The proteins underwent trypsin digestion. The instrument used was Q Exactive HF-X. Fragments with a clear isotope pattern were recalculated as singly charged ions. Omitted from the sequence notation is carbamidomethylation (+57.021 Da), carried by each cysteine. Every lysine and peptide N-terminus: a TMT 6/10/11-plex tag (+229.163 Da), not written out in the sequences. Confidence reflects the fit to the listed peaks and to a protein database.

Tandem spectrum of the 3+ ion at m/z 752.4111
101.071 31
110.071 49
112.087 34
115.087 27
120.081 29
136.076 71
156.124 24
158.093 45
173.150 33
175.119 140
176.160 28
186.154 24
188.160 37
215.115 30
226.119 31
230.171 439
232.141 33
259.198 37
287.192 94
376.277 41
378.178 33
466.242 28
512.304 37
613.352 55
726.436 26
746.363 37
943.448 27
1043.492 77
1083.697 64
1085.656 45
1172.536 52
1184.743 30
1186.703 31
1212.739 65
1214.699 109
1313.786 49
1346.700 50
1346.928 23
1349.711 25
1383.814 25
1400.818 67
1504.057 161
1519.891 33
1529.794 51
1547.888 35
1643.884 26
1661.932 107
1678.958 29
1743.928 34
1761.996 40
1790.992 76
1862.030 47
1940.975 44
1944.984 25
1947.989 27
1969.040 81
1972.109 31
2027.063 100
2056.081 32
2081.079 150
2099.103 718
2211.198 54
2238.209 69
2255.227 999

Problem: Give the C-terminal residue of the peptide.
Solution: The residue is arginine (R).

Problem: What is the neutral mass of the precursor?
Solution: Applying (m/z − 1.00728) × 3 yields 2254.211 Da.

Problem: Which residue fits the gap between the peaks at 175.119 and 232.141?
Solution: The interval measures 57.022 and matches glycine (G), residue mass 57.021.

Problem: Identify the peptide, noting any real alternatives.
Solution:
* GPQTLKETSFNQAYGR (almost certain, 99%)

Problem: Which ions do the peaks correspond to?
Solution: 101.071 Imm-Q | 112.087 Imm-R-NH3 | 120.081 Imm-F | 136.076 Imm-Y | 158.093 y(1)-NH3 | 175.119 y(1) | 215.115 y(2)-NH3 | 230.171 whole tag | 232.141 y(2) | 259.198 a(1) | 287.192 b(1) | 378.178 y(3)-NH3 | 466.242 y(4) | 512.304 b(3) | 613.352 b(4) | 726.436 b(5) | 1043.492 y(9) | 1083.697 b(6) | 1172.536 y(10) | 1184.743 a(7) | 1212.739 b(7) | 1313.786 b(8) | 1400.818 b(9) | 1519.891 a(10) | 1529.794 y(11) | 1547.888 b(10) | 1661.932 b(11) | 1743.928 y(13) | 1969.040 y(15) | 2255.227 prec